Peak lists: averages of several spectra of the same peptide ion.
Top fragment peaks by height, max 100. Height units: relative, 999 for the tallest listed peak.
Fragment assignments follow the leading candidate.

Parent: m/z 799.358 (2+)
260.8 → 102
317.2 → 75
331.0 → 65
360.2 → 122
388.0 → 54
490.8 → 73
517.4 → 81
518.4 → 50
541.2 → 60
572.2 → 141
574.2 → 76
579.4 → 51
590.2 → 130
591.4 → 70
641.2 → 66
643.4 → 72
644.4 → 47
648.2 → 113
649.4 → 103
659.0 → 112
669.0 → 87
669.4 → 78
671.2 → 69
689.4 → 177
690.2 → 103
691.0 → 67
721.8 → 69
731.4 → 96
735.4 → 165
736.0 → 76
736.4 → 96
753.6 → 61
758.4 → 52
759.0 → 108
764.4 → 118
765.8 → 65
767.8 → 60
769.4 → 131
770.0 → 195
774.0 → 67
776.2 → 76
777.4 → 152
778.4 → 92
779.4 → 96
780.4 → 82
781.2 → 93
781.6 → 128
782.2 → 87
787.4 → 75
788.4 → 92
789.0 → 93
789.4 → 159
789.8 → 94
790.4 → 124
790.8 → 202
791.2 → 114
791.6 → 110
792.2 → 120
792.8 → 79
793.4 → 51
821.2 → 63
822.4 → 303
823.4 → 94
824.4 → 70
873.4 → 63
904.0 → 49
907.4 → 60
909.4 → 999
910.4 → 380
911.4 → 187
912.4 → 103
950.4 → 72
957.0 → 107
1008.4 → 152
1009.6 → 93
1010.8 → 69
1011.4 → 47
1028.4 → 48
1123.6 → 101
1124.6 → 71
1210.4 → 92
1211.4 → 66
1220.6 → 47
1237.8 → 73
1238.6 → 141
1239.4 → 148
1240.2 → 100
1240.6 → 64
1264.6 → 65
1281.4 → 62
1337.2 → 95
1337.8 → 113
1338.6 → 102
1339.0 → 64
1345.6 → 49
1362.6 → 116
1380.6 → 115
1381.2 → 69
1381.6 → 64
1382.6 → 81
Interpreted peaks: 317.2: y3 +VAK, 517.4: y5 +EA, 735.4: y7 +SM, 822.4: y8 +S, 909.4: y9 +S, 1008.4: y10 +V, 1123.6: y11 +D, 1238.6: y12 +D, 669.4: y13++ +V, 360.2: b3 +MEV, 590.2: b5 +DD, 689.4: b6 +V, 776.2: b7 +S, 950.4: b9 +SS, 1210.4: b11 +ME, 1281.4: b12 +A, 1380.6: b13 +V, 1220.6: y12-H2O, 572.2: b5-H2O, 671.2: b6-H2O, 758.4: b7-H2O, 1362.6: b13-H2O, 823.4: y8 isotope, 910.4: y9 isotope, 1009.6: y10 isotope, 1124.6: y11 isotope, 1211.4: b11 isotope
ID: MEVDDVSSSMEAVAK
Match confidence: near certain, 99%
Other candidates: none
Formula: C64H108N16O27S2
Monoisotopic mass: 1596.7011 Da
Intensity explained: 38%
Cleavages seen: 12 of 14

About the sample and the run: The sample analysed here came from Danio rerio. For these spectra the fragmentation method was CID. Low-resolution MS/MS; allow 0.5 m/z on fragment masses.